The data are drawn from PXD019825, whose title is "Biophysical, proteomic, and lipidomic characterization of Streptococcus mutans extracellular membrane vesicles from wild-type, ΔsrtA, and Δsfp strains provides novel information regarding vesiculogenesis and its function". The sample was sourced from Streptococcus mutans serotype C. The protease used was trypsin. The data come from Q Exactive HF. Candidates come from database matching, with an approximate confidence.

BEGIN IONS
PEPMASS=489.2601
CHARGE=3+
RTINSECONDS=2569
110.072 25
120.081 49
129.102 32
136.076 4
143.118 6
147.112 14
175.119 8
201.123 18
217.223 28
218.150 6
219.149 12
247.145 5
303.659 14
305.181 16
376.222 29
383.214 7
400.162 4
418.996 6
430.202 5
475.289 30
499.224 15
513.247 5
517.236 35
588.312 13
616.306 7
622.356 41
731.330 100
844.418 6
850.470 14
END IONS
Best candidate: REGSSVDIFVASAK
Probability correct: 99%
Modifications: none; Error: +0.8 ppm; Bond coverage: 10 of 13; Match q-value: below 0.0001; Source protein: Serine/threonine-protein kinase StkP (pknB, A0AAX1K050); Species: Streptococcus mutans; Precursor neutral mass: 1464.758 Da
Fragment ions: 120.081 is imm F, 129.102 is y1-H2O+, 147.112 is y1+, 201.123 is y2-NH3+, 218.150 is y2+, 219.149 is int. FV-CO, 247.145 is int. FV, 305.181 is y3+, 376.222 is y4+, 430.202 is b4+, 475.289 is y5+, 499.224 is b5-H2O+, 517.236 is b5+, 588.312 is a6+, 616.306 is b6+, 622.356 is y6+, 731.330 is b7+, 844.418 is b8+, 850.470 is y8+